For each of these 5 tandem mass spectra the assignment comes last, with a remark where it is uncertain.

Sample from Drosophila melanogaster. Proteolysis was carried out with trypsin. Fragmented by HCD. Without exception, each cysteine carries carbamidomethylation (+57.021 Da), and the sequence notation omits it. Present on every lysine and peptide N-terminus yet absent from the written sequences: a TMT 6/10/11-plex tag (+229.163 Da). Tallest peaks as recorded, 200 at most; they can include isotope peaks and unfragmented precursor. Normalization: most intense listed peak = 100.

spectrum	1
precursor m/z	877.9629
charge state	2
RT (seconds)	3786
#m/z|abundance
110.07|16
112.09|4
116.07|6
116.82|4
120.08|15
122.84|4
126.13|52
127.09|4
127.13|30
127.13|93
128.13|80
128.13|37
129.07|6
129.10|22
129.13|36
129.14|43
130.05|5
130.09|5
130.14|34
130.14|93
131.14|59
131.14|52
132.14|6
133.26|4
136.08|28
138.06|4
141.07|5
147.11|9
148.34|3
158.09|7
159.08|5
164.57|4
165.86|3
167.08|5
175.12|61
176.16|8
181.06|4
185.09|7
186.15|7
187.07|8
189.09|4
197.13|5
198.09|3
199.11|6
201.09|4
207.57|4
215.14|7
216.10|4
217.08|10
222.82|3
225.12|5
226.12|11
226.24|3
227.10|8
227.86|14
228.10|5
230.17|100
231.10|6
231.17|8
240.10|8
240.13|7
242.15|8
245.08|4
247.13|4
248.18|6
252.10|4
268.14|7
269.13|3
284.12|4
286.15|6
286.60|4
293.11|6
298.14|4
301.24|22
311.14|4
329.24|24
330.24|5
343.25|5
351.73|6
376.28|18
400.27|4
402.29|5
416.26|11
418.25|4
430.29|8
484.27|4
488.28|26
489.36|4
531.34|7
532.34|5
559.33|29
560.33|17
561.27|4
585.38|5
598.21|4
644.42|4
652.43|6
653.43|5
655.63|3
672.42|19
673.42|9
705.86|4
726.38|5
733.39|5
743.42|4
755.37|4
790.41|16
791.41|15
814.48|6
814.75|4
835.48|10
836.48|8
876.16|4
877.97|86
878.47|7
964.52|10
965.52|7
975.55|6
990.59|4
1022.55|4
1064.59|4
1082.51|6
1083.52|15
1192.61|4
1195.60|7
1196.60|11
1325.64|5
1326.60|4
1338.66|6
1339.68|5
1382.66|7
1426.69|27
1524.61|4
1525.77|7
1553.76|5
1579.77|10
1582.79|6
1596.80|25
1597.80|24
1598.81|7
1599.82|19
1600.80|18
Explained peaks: 175.12 y(1)+, 416.26 y(3)+, 733.39 y(6)+, 790.41 y(7)+, 1082.51 y(9)+, 1195.60 y(10)+, 329.24 b(1)+, 430.29 b(2)+, 559.33 b(3)+, 672.42 b(4)+, 835.48 b(5)+, 964.52 b(6)+, 1338.66 b(10)+, 158.09 y(1)-NH3+, 286.15 y(2)-NH3+, 301.24 a(1)+, 402.29 a(2)+, 531.34 a(3)+, 644.42 a(4)+, 112.09 imm. R-NH3, 136.08 imm. Y, 230.17 whole tag, 126.13 reporter, 127.13 reporter, 127.13 reporter, 128.13 reporter, 128.13 reporter, 129.13 reporter, 129.14 reporter, 130.14 reporter, 130.14 reporter, 131.14 reporter, 131.14 reporter, 132.14 reporter M+1, 231.17 whole tag M+1, 330.24 b(1)+ M+1, 532.34 a(3)+ M+1, 560.33 b(3)+ M+1, 673.42 b(4)+ M+1, 791.41 y(7)+ M+1, 836.48 b(5)+ M+1, 965.52 b(6)+ M+1, 1083.52 y(9)+ M+1, 1196.60 y(10)+ M+1, 1339.68 b(10)+ M+1
Best hit: VTEIYEGTSEIQR picked at isotope +1
Probability: 0.99
Modifications: only the fixed ones
Formula: C73[13C]4H125N18[15N]O27
Calculated mass: 1752.9097 Da
Explained intensity: 60%

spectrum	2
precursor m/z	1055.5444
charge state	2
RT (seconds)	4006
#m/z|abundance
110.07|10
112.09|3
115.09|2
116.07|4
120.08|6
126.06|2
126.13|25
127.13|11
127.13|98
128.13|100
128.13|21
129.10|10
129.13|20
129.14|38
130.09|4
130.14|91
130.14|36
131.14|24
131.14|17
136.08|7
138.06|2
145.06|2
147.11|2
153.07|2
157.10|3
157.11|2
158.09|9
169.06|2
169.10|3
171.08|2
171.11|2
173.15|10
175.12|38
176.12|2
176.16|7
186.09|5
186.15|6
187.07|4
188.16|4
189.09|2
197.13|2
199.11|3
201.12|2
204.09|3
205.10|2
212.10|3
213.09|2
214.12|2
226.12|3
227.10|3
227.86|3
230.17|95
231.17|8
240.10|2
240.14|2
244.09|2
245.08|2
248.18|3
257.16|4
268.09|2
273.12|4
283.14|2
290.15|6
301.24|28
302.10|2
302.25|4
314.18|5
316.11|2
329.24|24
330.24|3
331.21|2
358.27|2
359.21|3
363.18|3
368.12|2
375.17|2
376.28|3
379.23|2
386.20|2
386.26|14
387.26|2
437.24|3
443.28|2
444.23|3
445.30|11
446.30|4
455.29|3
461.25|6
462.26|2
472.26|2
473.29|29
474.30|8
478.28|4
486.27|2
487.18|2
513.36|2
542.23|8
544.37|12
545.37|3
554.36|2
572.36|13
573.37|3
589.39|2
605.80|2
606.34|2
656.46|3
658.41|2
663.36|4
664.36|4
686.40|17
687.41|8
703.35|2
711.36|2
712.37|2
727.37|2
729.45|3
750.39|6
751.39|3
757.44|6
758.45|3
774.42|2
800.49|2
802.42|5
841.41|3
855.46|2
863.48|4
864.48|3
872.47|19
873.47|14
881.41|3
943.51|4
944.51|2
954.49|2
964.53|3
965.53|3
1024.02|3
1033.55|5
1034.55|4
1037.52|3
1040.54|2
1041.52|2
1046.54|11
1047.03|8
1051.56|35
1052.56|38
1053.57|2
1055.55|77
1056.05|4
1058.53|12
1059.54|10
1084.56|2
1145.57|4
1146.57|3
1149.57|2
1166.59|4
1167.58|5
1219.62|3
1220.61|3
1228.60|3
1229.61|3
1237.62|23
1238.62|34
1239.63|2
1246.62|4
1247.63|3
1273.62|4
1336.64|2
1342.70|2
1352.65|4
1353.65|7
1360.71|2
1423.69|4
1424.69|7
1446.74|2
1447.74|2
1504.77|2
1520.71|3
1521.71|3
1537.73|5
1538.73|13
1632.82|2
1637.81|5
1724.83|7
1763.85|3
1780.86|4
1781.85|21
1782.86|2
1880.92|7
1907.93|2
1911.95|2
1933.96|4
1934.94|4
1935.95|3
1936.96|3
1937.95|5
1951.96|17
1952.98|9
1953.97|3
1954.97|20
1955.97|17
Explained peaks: 175.12 y(1)+, 331.21 y(3)+, 478.28 y(4)+, 606.34 y(5)+, 663.36 y(6)+, 750.39 y(7)+, 863.48 y(8)+, 964.53 y(9)+, 1051.56 y(10)+, 1166.59 y(11)+, 1237.62 y(12)+, 1352.65 y(13)+, 1423.69 y(14)+, 1537.73 y(15)+, 1780.86 y(18)+, 329.24 b(1)+, 386.26 b(2)+, 473.29 b(3)+, 572.36 b(4)+, 686.40 b(5)+, 757.44 b(6)+, 872.47 b(7)+, 943.51 b(8)+, 1058.53 b(9)+, 1145.57 b(10)+, 1246.62 b(11)+, 1446.74 b(13)+, 157.11 y(1)-H2O+, 158.09 y(1)-NH3+, 257.16 y(2)-NH3+, 314.18 y(3)-NH3+, 461.25 y(4)-NH3+, 1033.55 y(10)-H2O+, 1219.62 y(12)-H2O+, 703.35 y(14)-H2O++, 1520.71 y(15)-NH3+, 455.29 b(3)-H2O+, 554.36 b(4)-H2O+, 1041.52 b(9)-NH3+, 1228.60 b(11)-H2O+, 301.24 a(1)+, 358.27 a(2)+, 445.30 a(3)+, 544.37 a(4)+, 658.41 a(5)+, 729.45 a(6)+, 1046.54 precursor-NH3++, 129.10 int GV-CO, 145.06 int GS, 157.10 int GV, 171.08 int ST-H2O, 186.09 int NA, 187.07 int AD, 189.09 int ST, 201.12 int LS, 205.10 int FG, 214.12 int VN, 273.12 int SGQ, 302.10 int DAD, 386.20 int LSGQ, 112.09 imm. R-NH3, 120.08 imm. F, 230.17 whole tag, 126.13 reporter, 127.13 reporter, 127.13 reporter, 128.13 reporter, 128.13 reporter, 129.13 reporter, 129.14 reporter, 130.14 reporter, 130.14 reporter, 131.14 reporter, 131.14 reporter, 176.12 y(1)+ M+1, 231.17 whole tag M+1, 302.25 a(1)+ M+1, 330.24 b(1)+ M+1, 387.26 b(2)+ M+1, 446.30 a(3)+ M+1, 462.26 y(4)-NH3+ M+1, 474.30 b(3)+ M+1, 545.37 a(4)+ M+1, 573.37 b(4)+ M+1, 664.36 y(6)+ M+1, 687.41 b(5)+ M+1, 751.39 y(7)+ M+1, 758.45 b(6)+ M+1, 864.48 y(8)+ M+1, 873.47 b(7)+ M+1, 944.51 b(8)+ M+1, 965.53 y(9)+ M+1, 1034.55 y(10)-H2O+ M+1, 1047.03 precursor-NH3++ M+1, 1052.56 y(10)+ M+1, 1053.57 y(10)+ M+2, 1059.54 b(9)+ M+1, 1146.57 b(10)+ M+1, 1167.58 y(11)+ M+1, 1220.61 y(12)-H2O+ M+1, 1229.61 b(11)-H2O+ M+1, 1238.62 y(12)+ M+1, 1239.63 y(12)+ M+2, 1247.63 b(11)+ M+1, 1353.65 y(13)+ M+1, 1424.69 y(14)+ M+1, 1447.74 b(13)+ M+1, 1521.71 y(15)-NH3+ M+1, 1538.73 y(15)+ M+1, 1781.85 y(18)+ M+1, 1782.86 y(18)+ M+2
Best hit: VGSVNADADSTLSGQFGVR picked at isotope +1
Probability: 0.99
Modifications: only the fixed ones
Formula: C86[13C]4H146N25[15N]O32
Calculated mass: 2108.0701 Da
Explained intensity: 76%
Species: Drosophila melanogaster

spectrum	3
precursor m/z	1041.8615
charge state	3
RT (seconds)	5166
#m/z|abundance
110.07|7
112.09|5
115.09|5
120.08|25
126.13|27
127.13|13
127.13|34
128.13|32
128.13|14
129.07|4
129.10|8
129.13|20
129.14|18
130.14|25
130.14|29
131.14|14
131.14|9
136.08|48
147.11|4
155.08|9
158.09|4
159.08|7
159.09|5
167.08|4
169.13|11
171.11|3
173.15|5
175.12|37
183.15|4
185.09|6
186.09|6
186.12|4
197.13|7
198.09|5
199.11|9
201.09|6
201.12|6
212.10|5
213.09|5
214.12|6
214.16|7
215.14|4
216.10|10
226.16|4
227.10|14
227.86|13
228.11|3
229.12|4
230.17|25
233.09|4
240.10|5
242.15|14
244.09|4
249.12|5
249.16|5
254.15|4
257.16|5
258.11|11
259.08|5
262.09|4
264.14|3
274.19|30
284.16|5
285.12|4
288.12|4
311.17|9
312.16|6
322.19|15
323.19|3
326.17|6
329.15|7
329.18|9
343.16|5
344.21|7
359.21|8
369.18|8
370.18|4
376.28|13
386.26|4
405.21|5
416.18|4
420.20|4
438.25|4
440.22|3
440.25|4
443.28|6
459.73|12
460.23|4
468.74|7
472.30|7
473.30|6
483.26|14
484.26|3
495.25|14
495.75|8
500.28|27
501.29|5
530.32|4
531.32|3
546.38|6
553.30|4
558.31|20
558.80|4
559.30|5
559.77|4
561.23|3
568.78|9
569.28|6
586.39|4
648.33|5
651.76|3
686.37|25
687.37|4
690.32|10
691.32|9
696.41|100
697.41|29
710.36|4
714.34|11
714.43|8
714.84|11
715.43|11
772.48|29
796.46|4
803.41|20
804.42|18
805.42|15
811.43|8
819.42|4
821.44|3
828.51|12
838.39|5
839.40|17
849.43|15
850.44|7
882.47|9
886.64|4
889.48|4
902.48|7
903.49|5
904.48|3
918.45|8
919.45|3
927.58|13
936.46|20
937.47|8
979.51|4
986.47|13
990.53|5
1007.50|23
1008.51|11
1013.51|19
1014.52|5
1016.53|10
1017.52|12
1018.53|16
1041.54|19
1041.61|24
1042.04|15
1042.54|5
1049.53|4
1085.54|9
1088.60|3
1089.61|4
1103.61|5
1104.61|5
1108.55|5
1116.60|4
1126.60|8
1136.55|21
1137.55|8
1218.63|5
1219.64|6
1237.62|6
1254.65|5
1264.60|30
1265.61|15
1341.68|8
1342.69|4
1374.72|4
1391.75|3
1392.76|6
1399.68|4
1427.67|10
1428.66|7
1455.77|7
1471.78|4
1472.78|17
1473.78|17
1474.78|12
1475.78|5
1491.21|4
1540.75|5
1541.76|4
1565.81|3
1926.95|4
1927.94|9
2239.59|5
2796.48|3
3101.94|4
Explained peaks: 175.12 y(1)+, 274.19 y(2)+, 500.28 y(4)+, 696.41 y(6)+, 811.43 y(7)+, 882.47 y(8)+, 1013.51 y(9)+, 1126.60 y(10)+, 1254.65 y(11)+, 1341.68 y(12)+, 386.26 b(2)+, 443.28 b(3)+, 558.31 b(4)+, 686.37 b(5)+, 849.43 b(6)+, 936.46 b(7)+, 1007.50 b(8)+, 1136.55 b(9)+, 1264.60 b(10)+, 1427.67 b(11)+, 1540.75 b(12)+, 158.09 y(1)-NH3+, 257.16 y(2)-NH3+, 483.26 y(4)-NH3+, 1237.62 y(11)-NH3+, 1565.81 y(14)-NH3+, 1085.54 y(19)-NH3++, 918.45 b(7)-H2O+, 530.32 a(4)+, 821.44 a(6)+, 979.51 a(8)+, 1108.55 a(9)+, 1399.68 a(11)+, 159.08 int SA, 169.13 int PV-CO, 185.09 int DP-CO, 197.13 int PV, 198.09 int SQ-H2O, 199.11 int PE-CO, 201.09 int AE, 201.12 int LS, 213.09 int DP, 214.16 int LQ-CO, 216.10 int SQ, 227.10 int PE, 229.12 int EV, 240.10 int EQ-H2O, 242.15 int LQ, 244.09 int DQ, 258.11 int EQ, 288.12 int SAE, 311.17 int QLS-H2O, 312.16 int DPV, 326.17 int VPE, 329.15 int AEQ, 329.18 int QLS, 405.21 int QYL, 416.18 int SAEQ, 112.09 imm. R-NH3, 136.08 imm. Y, 230.17 whole tag, 126.13 reporter, 127.13 reporter, 127.13 reporter, 128.13 reporter, 128.13 reporter, 129.13 reporter, 129.14 reporter, 130.14 reporter, 130.14 reporter, 131.14 reporter, 131.14 reporter, 228.11 int PE M+1, 484.26 y(4)-NH3+ M+1, 501.29 y(4)+ M+1, 531.32 a(4)+ M+1, 687.37 b(5)+ M+1, 697.41 y(6)+ M+1, 850.44 b(6)+ M+1, 919.45 b(7)-H2O+ M+1, 937.47 b(7)+ M+1, 1008.51 b(8)+ M+1, 1014.52 y(9)+ M+1, 1137.55 b(9)+ M+1, 1265.61 b(10)+ M+1, 1342.69 y(12)+ M+1, 1428.66 b(11)+ M+1, 1541.76 b(12)+ M+1
Best hit: GVGDQYSAEQYLQLSQLMADPVPEVR picked at isotope +1
Probability: 0.99
Modifications: only the fixed ones
Formula: C134[13C]4H217N34[15N]O45S
Calculated mass: 3121.5593 Da
Explained intensity: 57%
Species: Drosophila melanogaster

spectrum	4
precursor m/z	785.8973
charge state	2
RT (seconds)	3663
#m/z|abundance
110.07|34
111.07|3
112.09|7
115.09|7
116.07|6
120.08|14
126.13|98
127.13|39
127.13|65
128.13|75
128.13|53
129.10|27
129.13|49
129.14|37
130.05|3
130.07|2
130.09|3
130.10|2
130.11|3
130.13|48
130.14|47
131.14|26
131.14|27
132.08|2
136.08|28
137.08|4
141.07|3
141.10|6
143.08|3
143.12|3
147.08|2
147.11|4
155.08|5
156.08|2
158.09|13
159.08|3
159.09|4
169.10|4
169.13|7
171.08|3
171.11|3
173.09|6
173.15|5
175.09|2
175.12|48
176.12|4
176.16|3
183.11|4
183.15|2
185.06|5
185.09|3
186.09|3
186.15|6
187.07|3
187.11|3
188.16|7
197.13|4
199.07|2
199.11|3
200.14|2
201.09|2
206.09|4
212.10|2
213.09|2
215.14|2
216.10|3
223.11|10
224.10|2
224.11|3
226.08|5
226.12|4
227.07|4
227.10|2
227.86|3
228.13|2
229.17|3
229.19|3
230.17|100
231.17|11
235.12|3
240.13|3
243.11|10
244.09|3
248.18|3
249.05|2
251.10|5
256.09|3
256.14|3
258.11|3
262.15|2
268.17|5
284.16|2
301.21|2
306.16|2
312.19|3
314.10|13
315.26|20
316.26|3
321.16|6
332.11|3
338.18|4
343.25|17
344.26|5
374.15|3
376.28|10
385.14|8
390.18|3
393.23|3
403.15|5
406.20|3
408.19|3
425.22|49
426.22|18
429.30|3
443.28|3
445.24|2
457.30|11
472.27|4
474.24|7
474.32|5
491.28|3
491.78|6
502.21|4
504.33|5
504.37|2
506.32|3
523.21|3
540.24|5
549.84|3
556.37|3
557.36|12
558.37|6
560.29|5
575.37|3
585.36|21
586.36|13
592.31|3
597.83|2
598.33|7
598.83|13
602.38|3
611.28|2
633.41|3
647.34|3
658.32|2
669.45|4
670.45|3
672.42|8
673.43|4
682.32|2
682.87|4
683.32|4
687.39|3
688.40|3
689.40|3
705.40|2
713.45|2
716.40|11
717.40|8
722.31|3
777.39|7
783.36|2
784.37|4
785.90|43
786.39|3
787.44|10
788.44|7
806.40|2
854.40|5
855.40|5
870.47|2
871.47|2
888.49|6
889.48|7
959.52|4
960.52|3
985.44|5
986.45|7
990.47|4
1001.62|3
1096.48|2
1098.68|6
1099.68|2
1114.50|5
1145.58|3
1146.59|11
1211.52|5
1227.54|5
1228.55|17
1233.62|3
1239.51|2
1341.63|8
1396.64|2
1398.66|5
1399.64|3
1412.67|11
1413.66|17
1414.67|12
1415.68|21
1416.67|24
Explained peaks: 175.12 y(1)+, 338.18 y(2)+, 425.22 y(3)+, 540.24 y(4)+, 611.28 y(5)+, 682.32 y(6)+, 783.36 y(7)+, 854.40 y(8)+, 985.44 y(9)+, 1227.54 y(11)+, 343.25 b(1)+, 457.30 b(2)+, 585.36 b(3)+, 716.40 b(4)+, 888.49 b(6)+, 959.52 b(7)+, 1145.58 b(9)+, 158.09 y(1)-NH3+, 321.16 y(2)-NH3+, 408.19 y(3)-NH3+, 523.21 y(4)-NH3+, 1096.48 y(10)-NH3+, 870.47 b(6)-H2O+, 315.26 a(1)+, 429.30 a(2)+, 557.36 a(3)+, 688.40 a(4)+, 258.11 int AAD, 374.15 int NQM, 112.09 imm. R-NH3, 136.08 imm. Y, 230.17 whole tag, 126.13 reporter, 127.13 reporter, 127.13 reporter, 128.13 reporter, 128.13 reporter, 129.13 reporter, 129.14 reporter, 130.13 reporter, 130.14 reporter, 131.14 reporter, 131.14 reporter, 137.08 imm. Y M+1, 176.12 y(1)+ M+1, 231.17 whole tag M+1, 316.26 a(1)+ M+1, 344.26 b(1)+ M+1, 426.22 y(3)+ M+1, 558.37 a(3)+ M+1, 586.36 b(3)+ M+1, 683.32 y(6)+ M+1, 689.40 a(4)+ M+1, 717.40 b(4)+ M+1, 784.37 y(7)+ M+1, 855.40 y(8)+ M+1, 871.47 b(6)-H2O+ M+1, 889.48 b(6)+ M+1, 960.52 b(7)+ M+1, 986.45 y(9)+ M+1, 1146.59 b(9)+ M+1, 1228.55 y(11)+ M+1
Best hit: INQMATAADSYR picked at isotope +1
Probability: 0.99
Modifications: only the fixed ones
Formula: C63[13C]4H109N18[15N]O22S
Calculated mass: 1568.7820 Da
Explained intensity: 61%

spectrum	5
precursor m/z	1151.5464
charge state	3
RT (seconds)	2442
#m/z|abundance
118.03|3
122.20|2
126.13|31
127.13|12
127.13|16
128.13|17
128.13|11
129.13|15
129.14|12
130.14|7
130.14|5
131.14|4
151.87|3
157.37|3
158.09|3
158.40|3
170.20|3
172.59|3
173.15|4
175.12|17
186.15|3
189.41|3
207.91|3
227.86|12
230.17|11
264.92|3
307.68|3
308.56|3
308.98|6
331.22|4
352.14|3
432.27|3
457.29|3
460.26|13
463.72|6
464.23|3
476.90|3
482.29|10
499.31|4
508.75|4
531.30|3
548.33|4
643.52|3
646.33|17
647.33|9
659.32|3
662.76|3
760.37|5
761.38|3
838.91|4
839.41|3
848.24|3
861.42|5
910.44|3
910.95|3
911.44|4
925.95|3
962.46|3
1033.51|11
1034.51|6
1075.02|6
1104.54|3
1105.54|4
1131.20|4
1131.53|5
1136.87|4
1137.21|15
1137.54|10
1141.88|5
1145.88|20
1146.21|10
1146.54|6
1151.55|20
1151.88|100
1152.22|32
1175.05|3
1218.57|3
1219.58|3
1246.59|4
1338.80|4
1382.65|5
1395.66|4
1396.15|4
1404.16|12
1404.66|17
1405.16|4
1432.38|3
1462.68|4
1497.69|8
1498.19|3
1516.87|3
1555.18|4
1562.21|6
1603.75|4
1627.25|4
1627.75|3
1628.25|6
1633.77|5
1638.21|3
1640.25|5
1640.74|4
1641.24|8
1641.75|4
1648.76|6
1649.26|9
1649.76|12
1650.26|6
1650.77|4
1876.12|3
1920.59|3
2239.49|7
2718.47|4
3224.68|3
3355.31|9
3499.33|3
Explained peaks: 175.12 y(1)+, 499.31 y(4)+, 910.44 y(21)++, 331.22 b(1)+, 460.26 b(2)+, 531.30 b(3)+, 646.33 b(4)+, 760.37 b(5)+, 861.42 b(6)+, 962.46 b(7)+, 1033.51 b(8)+, 1104.54 b(9)+, 1218.57 b(10)+, 158.09 y(1)-NH3+, 482.29 y(4)-NH3+, 432.27 a(2)+, 230.17 whole tag, 126.13 reporter, 127.13 reporter, 127.13 reporter, 128.13 reporter, 128.13 reporter, 129.13 reporter, 129.14 reporter, 130.14 reporter, 130.14 reporter, 131.14 reporter, 647.33 b(4)+ M+1, 761.38 b(5)+ M+1, 910.95 y(21)++ M+1, 1034.51 b(8)+ M+1, 1219.58 b(10)+ M+1
Best hit: TEADNTTAANSGGGGVGSGTSSGGGASANGTATPARR picked at isotope +1
Probability: 0.75
Other candidates: TEADNTTAAN(+0.98)SGGGGVGSGTSSGGGASANGTATPARR, probability 0.05; TEADNTTAANSGGGGVGSGTSSGGGASAN(+0.98)GTATPARR, probability 0.05
A deamidated peptide is hard to tell from a heavier isotope of the unmodified one.
Species: Drosophila melanogaster